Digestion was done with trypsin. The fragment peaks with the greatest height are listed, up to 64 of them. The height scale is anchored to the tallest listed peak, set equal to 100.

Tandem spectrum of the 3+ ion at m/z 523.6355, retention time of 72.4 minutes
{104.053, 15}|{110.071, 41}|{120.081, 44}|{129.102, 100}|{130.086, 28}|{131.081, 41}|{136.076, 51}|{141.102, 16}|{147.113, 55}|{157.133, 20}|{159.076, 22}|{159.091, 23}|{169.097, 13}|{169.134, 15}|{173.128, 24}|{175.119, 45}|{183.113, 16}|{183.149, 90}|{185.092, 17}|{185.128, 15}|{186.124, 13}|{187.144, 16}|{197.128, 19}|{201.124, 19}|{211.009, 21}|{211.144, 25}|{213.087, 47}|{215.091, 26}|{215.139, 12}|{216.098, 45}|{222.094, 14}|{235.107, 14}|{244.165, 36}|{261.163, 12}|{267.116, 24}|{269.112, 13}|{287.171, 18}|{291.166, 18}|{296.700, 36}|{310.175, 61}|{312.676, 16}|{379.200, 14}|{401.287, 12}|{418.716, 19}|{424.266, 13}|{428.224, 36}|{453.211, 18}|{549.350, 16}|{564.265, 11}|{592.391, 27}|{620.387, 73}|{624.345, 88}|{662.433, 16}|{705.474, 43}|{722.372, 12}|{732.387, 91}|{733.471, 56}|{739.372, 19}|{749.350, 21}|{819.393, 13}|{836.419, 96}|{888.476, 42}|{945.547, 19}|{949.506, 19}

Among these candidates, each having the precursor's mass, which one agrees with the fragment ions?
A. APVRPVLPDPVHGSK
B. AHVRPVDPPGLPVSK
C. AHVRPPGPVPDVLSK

A

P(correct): 99%
Fragment assignments:
mz,ion
147.113,y(1)
291.166,y(3)
428.224,y(4)
624.345,y(6)
312.676,y(6)^2+
739.372,y(7)
836.419,y(8)
418.716,y(8)^2+
949.506,y(9)
169.097,b(2)
424.266,b(4)
261.163,b(5)^2+
620.387,b(6)
733.471,b(7)
945.547,b(9)
129.102,y(1)-H2O
130.086,y(1)-NH3
819.393,y(8)-NH3
141.102,a(2)
592.391,a(6)
705.474,a(7)
549.350,int PVRPV
662.433,int PVRPVL
110.071,Imm-H